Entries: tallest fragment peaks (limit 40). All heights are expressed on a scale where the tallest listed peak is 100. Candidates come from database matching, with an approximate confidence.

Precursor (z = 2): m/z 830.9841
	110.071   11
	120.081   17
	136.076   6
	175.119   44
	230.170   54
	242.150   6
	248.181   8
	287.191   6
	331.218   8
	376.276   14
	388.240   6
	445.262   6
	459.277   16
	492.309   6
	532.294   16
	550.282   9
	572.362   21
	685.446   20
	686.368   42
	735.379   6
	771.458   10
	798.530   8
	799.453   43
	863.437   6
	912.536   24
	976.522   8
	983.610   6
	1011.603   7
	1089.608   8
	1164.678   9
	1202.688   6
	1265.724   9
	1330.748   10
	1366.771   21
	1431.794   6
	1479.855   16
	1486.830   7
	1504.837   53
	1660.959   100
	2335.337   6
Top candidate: [TMT6plex]-TGALLLQGFIQDR
Probability correct: 0.99
Formula: C72[13C]4H126N19[15N]O21; Calculated mass: 1659.9511 Da; Precursor error: +1.5 ppm; Explained intensity: 51%; Backbone bonds with an ion: 9 of 12; Protein match: Apoptosis regulator BAX (BAX, Q07812); Residues: 22-34; Observed mass: 1659.954 Da; Order taken from the database: F9-D12
Matched peaks:
175.119 → y1
735.379 → y6
863.437 → y7
976.522 → y8
1089.608 → y9
1202.688 → y10
1330.748 → y12
331.218 → b1
388.240 → b2
459.277 → b3
572.362 → b4
685.446 → b5
798.530 → b6
983.610 → b8
1660.959 → parent
242.150 → int GAL
120.081 → imm(F)
230.170 → whole tag

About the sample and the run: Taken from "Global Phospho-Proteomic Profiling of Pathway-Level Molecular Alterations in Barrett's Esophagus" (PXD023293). The sample derives from Homo sapiens. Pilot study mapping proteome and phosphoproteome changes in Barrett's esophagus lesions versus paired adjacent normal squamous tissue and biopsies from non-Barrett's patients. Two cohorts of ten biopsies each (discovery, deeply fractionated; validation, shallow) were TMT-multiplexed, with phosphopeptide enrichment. Conditions of this sample: material: esophageal biopsy; multiplexed: Barrett's esophagus, paired adjacent normal and non-Barrett's control biopsies. Protease: trypsin. These spectra were measured on Q Exactive HF-X. Fragment m/z values are singly charged equivalents where a charge could be assigned, and as recorded otherwise.